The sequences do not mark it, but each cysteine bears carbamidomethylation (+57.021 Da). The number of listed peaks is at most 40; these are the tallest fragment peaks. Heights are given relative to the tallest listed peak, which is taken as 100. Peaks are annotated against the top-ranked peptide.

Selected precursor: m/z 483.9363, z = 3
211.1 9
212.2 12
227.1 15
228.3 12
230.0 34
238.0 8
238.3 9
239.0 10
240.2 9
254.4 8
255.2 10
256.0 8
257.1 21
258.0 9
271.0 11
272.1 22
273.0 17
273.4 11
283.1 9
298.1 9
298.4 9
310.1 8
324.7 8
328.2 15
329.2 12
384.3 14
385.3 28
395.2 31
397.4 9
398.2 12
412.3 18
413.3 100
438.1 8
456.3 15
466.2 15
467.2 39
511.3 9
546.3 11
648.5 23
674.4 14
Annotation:
y_2: 272.1
b_5^2: 324.7
b_3: 398.2
b_4: 511.3
y_4: 546.3
b_5: 648.5
y_5: 674.4
ID: LRQLHQQHHPR
Estimated probability: 0.99
Other possibilities: none
Molecular formula: C62H100N26O15; Calculated monoisotopic mass: 1448.7861 Da; Precursor error: +0.6 ppm; Explained intensity: 15%; Cleavages seen: 6 of 10; Neutral mass: 1448.787 Da

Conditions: Peptides were produced with trypsin as the protease. Fragmented using HCD. Fragment tolerance: 0.5 m/z.